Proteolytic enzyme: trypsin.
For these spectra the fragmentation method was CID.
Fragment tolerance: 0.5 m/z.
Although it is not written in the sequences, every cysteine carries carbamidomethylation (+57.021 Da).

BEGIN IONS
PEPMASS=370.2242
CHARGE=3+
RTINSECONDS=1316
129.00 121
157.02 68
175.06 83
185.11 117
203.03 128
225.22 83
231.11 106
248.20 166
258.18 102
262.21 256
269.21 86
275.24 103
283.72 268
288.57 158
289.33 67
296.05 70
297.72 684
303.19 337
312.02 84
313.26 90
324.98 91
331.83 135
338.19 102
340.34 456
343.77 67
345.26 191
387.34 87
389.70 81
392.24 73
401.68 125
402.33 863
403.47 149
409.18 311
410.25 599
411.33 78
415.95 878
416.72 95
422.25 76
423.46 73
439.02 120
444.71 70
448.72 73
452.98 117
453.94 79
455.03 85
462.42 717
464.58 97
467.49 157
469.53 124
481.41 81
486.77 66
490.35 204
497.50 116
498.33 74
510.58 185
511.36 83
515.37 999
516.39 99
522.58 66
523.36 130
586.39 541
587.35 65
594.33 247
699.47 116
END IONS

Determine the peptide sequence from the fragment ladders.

The neutral mass calculated from the precursor m/z 370.2242 and charge 3+ is 1107.651 Da.

y ladder, read from the C-terminal end, beginning with water plus a proton (19.018):
y1 175.06: +156.04 = R
y2 303.19: +128.13 = K/Q
y3 402.33: +99.14 = V
y4 515.37: +113.04 = L/I
y5 586.39: +71.02 = A
y6 699.47: +113.08 = L/I
MH+ minus the last y ion: 409.19 = unidentified residues

b ions: N-terminus first, starting mass one proton (1.007):
b? 410.25: +409.24 = unidentified residues
b? 523.36: +113.11 = L/I
b? 594.33: +70.97 = A

The steps fix {409.24}LALV(K/Q)R, where a mass stands for residues that they leave open. Mass does not tell L from I, so L stands for either.

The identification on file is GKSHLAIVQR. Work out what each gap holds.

The gap of 409.24 is GKSH, calculated 409.207.
Whole peptide: calculated 1107.651 Da, measured 1107.651.

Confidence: confident, 99%
Assignments: 515.37 y(4); 402.33 y(3); 462.42 y(8)++; 297.72 b(6)++; 410.25 b(4); 586.39 y(5); 303.19 y(2); 262.21 b(5)++; 594.33 b(6); 403.47 y(3) M+1; 523.36 b(5); 699.47 y(6); 258.18 y(4)++; 516.39 y(4) M+1; 175.06 y(1); 411.33 b(4) M+1; 392.24 b(4)-H2O; 587.35 y(5) M+1